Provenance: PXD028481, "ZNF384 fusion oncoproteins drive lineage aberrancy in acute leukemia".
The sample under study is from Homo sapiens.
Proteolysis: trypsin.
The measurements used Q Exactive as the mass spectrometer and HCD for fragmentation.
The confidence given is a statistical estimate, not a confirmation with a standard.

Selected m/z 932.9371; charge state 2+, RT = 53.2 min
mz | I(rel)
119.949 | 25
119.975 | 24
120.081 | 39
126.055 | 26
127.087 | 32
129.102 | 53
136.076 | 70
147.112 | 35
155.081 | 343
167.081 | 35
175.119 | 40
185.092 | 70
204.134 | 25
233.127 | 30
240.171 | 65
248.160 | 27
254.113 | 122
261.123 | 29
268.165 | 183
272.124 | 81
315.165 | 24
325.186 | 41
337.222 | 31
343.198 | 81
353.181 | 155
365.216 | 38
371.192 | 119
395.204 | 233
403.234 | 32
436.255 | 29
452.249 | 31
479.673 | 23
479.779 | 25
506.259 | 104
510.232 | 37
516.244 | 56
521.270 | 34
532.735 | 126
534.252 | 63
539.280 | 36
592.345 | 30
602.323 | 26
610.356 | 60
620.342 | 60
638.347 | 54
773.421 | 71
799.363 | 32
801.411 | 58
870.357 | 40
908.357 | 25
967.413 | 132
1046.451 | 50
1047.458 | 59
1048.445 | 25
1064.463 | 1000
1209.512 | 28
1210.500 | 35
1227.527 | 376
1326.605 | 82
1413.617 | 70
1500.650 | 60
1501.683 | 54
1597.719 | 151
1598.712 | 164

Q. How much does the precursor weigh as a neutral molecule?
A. It comes to 1863.860 Da, via (m/z − 1.00728) × 2.

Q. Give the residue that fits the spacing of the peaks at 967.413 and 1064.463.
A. Observed 97.050, residue mass 97.053, matched to proline (P).

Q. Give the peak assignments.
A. 175.119 y1 +R; 395.204 y3 +YG; 510.232 y4 +D; 870.357 y8; 967.413 y9 +P; 1064.463 y10 +P; 532.735 y10++; 1227.527 y11 +Y; 1326.605 y12 +V; 1413.617 y13 +S; 1500.650 y14 +S; 1597.719 y15 +P; 799.363 y15++; 155.081 b2 +PG; 268.165 b3 +L; 365.216 b4 +P; 452.249 b5 +S; 539.280 b6 +S; 638.347 b7 +V; 801.411 b8 +Y; 1046.451 y10-H2O; 1209.512 y11-H2O; 1210.500 y11-NH3; 521.270 b6-H2O; 620.342 b7-H2O; 127.087 a2; 240.171 a3; 337.222 a4; 610.356 a7; 773.421 a8; 167.081 internal PS-H2O; 185.092 internal PS; 233.127 internal YP-CO; 254.113 internal PSS-H2O; 261.123 internal YP; 272.124 internal PSS; 371.192 internal PSSV; 534.252 internal PSSVY; 136.076 Imm-Y; 1047.458 y10-H2O isotope; 1598.712 y15 isotope

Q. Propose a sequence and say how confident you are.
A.
1. PGLPSSVYPPSSGEDYGR (confidence 99%)

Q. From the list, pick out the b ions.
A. b2, b3, b4, b5, b6, b7 and b8.